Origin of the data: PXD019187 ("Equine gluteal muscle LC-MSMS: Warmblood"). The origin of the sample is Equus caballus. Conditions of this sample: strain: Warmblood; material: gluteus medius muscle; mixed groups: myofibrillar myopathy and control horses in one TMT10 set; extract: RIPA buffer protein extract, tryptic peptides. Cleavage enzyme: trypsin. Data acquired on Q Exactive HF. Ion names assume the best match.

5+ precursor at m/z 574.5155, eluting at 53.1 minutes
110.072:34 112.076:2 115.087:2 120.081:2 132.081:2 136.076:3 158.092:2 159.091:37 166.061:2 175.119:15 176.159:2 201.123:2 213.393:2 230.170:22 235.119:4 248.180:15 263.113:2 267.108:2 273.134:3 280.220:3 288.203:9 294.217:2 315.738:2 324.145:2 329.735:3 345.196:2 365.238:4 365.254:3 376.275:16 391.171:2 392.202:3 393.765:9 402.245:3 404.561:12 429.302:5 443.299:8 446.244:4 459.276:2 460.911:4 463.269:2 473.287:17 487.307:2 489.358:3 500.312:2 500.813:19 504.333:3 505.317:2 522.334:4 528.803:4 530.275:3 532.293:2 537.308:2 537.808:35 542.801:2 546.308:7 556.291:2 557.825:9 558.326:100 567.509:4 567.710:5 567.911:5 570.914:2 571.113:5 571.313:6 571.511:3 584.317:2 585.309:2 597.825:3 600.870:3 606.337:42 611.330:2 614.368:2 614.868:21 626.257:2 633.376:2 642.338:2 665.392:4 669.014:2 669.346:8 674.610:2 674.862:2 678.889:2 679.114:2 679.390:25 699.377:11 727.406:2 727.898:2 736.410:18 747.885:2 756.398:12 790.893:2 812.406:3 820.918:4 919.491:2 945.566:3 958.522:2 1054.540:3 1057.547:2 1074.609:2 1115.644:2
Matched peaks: {"175.119": "y1 +R", "288.203": "y2 +I", "402.245": "y3 +N", "945.566": "y6 +GK[+229.1629]E", "473.287": "y6++", "1074.609": "y7 +E", "537.808": "y7++", "606.337": "y8++ +H", "404.561": "y8+++", "699.377": "y9++ +W", "756.398": "y10++ +N", "820.918": "y11++ +E", "585.309": "y12+++ +L", "294.217": "b1++ +[+229.1629]-K[+229.1629]", "329.735": "b2++ +A", "365.254": "b3++ +A", "393.765": "b4++ +G", "443.299": "b5++ +V", "500.813": "b6++ +D", "1115.644": "b7 +D", "558.326": "b7++", "614.868": "b8++ +L", "679.390": "b9++ +E", "736.410": "b10++ +N", "158.092": "y1-NH3", "528.803": "y7-H2O++", "597.825": "y8-NH3++", "747.885": "y10-NH3++", "812.406": "y11-NH3++", "727.406": "b10-H2O++", "727.898": "b10-NH3++", "570.914": "prec-H2O^5", "571.113": "prec-NH3^5", "267.108": "internal-HE", "324.145": "internal-WH", "487.307": "internal-K[+229.1629]E", "110.072": "imm H", "159.091": "imm W", "230.170": "whole tag", "571.313": "prec-NH3^5 isotope", "571.511": "prec-NH3^5 2nd isotope"}
Ranking:
- [+229.1629]-K[+229.1629]AAGVDDLENWHEGK[+229.1629]ENIR (very high)
Mods: a TMT 6/10/11-plex tag on the N-terminus, a TMT 6/10/11-plex tag on K1 and a TMT 6/10/11-plex tag on K15
Theoretical neutral mass: 2867.5498 Da
Precursor error: -3.0 ppm
Matched intensity: 73%
Bond coverage: 16 of 18
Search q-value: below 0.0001
Observed mass: 2867.541 Da
Order not shown by the fragments: G14-E16